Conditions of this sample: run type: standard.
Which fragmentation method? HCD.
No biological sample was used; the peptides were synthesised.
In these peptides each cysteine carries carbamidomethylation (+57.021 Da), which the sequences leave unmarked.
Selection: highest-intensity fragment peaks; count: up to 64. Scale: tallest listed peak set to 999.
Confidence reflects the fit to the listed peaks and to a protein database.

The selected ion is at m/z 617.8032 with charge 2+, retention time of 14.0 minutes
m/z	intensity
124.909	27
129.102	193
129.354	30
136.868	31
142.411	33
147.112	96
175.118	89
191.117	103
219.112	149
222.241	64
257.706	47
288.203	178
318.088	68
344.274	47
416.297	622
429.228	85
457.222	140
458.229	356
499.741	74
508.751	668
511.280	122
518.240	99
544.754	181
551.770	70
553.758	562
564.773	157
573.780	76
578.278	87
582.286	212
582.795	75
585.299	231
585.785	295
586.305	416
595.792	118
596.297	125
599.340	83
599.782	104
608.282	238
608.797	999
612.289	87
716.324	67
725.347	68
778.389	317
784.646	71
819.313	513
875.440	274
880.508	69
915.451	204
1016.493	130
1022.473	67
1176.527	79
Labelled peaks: {"y1 +K": 147.112, "y3 +LR": 416.297, "y6 +CSD": 778.389, "y7 +H": 915.451, "y7^2": 458.229, "y8 +T": 1016.493, "y8^2": 508.751, "y9^2 +F": 582.286, "b2 +AF": 219.112, "b4 +TH": 457.222, "b7 +CSD": 819.313, "b9^2 +LR": 544.754, "y1-H2O": 129.102, "y8-H2O^2": 499.741, "y9-NH3^2": 573.780, "a2": 191.117, "a4": 429.228, "prec-H2O^2": 608.797}
Candidate: AFTHCSDLRK
Confidence in the match: 99%
Lower-ranked matches: none close
Elemental formula: C52H83N17O16S | Share of listed intensity explained: 55% | Bonds covered: 6 of 9 | Neutral mass: 1233.592 Da